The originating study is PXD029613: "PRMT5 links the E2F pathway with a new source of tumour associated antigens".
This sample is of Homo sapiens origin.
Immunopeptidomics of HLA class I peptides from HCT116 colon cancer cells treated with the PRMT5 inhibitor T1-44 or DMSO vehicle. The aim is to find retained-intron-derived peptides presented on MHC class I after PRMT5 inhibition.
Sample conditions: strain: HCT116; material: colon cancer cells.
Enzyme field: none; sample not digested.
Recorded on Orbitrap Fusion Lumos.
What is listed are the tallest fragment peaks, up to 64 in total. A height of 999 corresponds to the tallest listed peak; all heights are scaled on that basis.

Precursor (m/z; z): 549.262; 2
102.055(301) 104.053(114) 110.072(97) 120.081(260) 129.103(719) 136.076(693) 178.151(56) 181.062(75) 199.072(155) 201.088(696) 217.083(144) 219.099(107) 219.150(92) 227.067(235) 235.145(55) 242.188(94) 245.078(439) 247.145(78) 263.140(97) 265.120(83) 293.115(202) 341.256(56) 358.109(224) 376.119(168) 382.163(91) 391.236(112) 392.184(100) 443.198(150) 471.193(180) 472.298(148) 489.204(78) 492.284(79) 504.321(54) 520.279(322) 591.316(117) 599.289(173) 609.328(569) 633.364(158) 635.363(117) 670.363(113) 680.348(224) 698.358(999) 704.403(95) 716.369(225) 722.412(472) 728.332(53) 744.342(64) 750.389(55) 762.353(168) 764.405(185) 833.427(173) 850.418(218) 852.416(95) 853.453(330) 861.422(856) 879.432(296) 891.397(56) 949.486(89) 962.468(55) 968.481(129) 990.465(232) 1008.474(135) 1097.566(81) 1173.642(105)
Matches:
- EDMLKVYEA [99%]
Formula: C48H76N10O17S; Cleavages seen: 7 of 8; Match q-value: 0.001; Measured neutral mass: 1096.509 Da; Order not shown by the fragments: K5-V6
Identified fragments:
a1	102.055
imm M	104.053
imm Y	136.076
y2-H2O	201.088
a2	217.083
y2	219.099
b2-H2O	227.067
internal-VY-CO	235.145
internal-LK	242.188
b2	245.078
internal-VY	263.140
internal-YE-CO	265.120
internal-YE	293.115
internal-LKV	341.256
b3-H2O	358.109
b3	376.119
y3	382.163
internal-KVY	391.236
internal-VYE	392.184
b4-H2O	471.193
internal-MLKV	472.298
b4	489.204
internal-LKVY	504.321
internal-KVYE	520.279
y5-H2O	591.316
b5-H2O	599.289
y5	609.328
b6-H2O	698.358
y6-H2O	704.403
b6	716.369
y6	722.412
y7	853.453
b7-H2O	861.422
b7	879.432
y8	968.481
b8-H2O	990.465
b8	1008.474